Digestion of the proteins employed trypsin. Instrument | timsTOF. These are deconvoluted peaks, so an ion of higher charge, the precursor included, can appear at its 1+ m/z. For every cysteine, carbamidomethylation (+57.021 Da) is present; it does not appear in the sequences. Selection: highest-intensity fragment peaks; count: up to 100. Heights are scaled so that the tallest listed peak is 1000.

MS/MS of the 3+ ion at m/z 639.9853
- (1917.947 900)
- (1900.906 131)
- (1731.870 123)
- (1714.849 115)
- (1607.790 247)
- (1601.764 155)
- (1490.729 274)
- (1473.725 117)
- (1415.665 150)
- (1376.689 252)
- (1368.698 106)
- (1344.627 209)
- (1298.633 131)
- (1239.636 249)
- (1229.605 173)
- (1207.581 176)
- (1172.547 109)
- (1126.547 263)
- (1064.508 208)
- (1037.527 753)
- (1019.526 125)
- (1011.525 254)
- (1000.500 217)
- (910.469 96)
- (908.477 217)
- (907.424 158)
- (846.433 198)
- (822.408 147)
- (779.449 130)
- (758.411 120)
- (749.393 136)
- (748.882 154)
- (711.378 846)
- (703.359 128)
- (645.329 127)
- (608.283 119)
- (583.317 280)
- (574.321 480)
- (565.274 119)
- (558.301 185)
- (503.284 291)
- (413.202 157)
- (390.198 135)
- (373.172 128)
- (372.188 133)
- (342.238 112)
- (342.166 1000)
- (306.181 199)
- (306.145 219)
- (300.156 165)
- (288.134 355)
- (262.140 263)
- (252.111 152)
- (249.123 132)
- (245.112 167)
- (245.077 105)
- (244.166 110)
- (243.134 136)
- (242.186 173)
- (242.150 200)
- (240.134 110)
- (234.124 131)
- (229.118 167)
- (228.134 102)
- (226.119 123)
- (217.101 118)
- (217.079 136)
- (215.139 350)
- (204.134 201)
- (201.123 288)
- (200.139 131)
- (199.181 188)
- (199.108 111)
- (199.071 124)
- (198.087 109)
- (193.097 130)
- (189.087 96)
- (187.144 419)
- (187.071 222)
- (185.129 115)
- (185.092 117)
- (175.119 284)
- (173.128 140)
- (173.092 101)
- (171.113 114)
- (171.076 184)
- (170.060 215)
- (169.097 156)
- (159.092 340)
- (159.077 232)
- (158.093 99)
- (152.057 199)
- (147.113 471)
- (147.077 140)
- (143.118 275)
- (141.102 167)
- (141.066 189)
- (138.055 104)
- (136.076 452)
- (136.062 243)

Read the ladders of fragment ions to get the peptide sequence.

The precursor, m/z 639.9853 with charge state 3+, has neutral mass 1916.934 Da.

y series (read from the C-terminus; start 19.018, water plus a proton):
y1 147.113: +128.095 = K
y2 262.140: +115.027 = D
y3 390.198: +128.058 = Q
y4 503.284: +113.086 = L/I
y5 574.321: +71.037 = A
y6 711.378: +137.057 = H
y8 910.469: +199.091 = tentatively A + Q, order unknown
y9 1011.525: +101.056 = T
y10 1126.547: +115.022 = D
y11 1239.636: +113.089 = L/I
y12 1376.689: +137.053 = H
y13 1490.729: +114.040 = N
y15 1731.870: +241.141 = tentatively L/I + Q, order unknown
Remaining mass between the last y ion and MH+: 186.07 = tentatively W, or A + D, or E + G, order unknown

Start at 1.007 (a proton) and follow the b series from the N-terminus:
b? 187.071: +186.064 = tentatively W, or A + D, or E + G, order unknown
b? 300.156: +113.085 = L/I
b? 907.424: +607.268 = a gap, left open
b? 1207.581: +300.157 = a gap, left open
b? 1344.627: +137.046 = H
b? 1415.665: +71.038 = A

b 300.156 plus y 1490.729 differs from the neutral mass plus two protons by 128.06 = Q

From these steps alone: [gap 186.064]LQNHLDT[gap 199.091]HALQDK. L stands for leucine or isoleucine, which have the same mass.

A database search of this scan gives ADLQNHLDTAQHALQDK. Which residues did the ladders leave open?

AD accounts for the 186.064 gap (calc. 186.064).
AQ accounts for the 199.091 gap (calc. 199.096).
The peptide's calculated mass is 1916.934 Da.

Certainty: high
Marked peaks: 147.113 (y1), 262.140 (y2), 390.198 (y3), 503.284 (y4), 574.321 (y5), 711.378 (y6), 910.469 (y8), 1011.525 (y9), 1126.547 (y10), 1239.636 (y11), 1376.689 (y12), 1490.729 (y13), 1731.870 (y15), 187.071 (b2), 300.156 (b3), 907.424 (b8), 1207.581 (b11), 1344.627 (b12), 1415.665 (b13), 245.112 (y2-NH3), 372.188 (y3-H2O), 373.172 (y3-NH3), 822.408 (y7-NH3), 1473.725 (y13-NH3), 1601.764 (y14-NH3), 1714.849 (y15-NH3), 159.077 (a2), 1917.947 (parent)